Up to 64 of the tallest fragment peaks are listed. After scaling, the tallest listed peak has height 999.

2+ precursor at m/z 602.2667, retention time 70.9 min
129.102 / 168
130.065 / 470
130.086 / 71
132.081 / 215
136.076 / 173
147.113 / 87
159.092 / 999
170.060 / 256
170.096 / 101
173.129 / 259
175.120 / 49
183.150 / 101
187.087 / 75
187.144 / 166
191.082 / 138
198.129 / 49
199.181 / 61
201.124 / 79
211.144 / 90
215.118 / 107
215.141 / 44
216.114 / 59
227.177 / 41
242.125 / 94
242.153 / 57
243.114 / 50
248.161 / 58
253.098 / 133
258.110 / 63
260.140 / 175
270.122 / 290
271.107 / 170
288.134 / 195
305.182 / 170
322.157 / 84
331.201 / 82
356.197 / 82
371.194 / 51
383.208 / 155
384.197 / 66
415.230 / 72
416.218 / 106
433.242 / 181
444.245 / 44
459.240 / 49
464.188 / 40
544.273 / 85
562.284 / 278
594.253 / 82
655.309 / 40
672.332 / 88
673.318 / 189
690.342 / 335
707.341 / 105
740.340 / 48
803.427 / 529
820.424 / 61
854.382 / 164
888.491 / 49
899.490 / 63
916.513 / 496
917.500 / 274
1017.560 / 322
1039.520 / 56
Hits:
  YWNYLC[+57.0215]ER: firm
Chemical formula: C55H74N14O15S
Monoisotopic mass: 1202.5179 Da
Mass error: +0.8 ppm
Share of listed intensity explained: 16%
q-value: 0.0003
Taxon: Bombyx mori
Measured neutral mass: 1202.519 Da
Stretches of unproven order: Y1-W2, Y4-L5, C6-E7
Assignments:
| m/z | ion |
|---|---|
| 175.120 | y1 +R |
| 854.382 | y6 |
| 464.188 | b3 +YWN |
| 740.340 | b5 +YL |
| 322.157 | a2 |
| 136.076 | Imm-Y |
| 159.092 | Imm-W |

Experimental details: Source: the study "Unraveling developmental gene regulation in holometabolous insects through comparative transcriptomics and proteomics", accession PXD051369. The sample was sourced from Bombyx mori. Sample details: material: whole animal; time: pupa, day 3 post-pupation; stage: pupa. Enzyme: trypsin. Recorded with HCD fragmentation (instrument: Orbitrap Exploris 480).